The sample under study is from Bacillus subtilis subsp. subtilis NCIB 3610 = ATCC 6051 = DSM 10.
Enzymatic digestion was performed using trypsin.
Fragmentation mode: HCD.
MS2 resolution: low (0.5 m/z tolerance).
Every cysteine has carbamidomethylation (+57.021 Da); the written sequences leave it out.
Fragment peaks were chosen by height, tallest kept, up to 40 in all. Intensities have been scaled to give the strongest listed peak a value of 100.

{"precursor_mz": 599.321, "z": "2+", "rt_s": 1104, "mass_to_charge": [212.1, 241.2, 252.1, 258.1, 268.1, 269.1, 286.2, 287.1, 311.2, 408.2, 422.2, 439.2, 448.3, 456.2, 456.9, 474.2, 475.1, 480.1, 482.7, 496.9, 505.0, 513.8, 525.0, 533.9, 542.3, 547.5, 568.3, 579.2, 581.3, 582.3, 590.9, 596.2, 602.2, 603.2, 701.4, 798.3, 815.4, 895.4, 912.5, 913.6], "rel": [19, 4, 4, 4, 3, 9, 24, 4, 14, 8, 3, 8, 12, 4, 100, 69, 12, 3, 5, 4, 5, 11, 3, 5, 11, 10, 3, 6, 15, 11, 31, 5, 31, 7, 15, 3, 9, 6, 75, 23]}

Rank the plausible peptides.
NGNPNVKPTTR
Confidence: 0.99

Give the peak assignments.
b3-H2O 268.1
b3-NH3 269.1
b3 286.2
y7^2 408.2
y4-H2O 456.2
y8^2 456.9
y4 474.2
y4 isotope 475.1
b5-NH3 480.1
y9^2 513.8
y10^2 542.3
a6 568.3
b6-NH3 579.2
b6 596.2
y5 602.2
y5 isotope 603.2
y6 701.4
y7-NH3 798.3
y7 815.4
y8-NH3 895.4
y8 912.5
y8 isotope 913.6

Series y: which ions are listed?
y4, y5, y6, y7, y8, y9 and y10.

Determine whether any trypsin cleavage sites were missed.
None.

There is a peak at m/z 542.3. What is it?
The peak at m/z 542.3 belongs to y10^2, i.e. the last 10 residues (GNPNVKPTTR), charge 2+.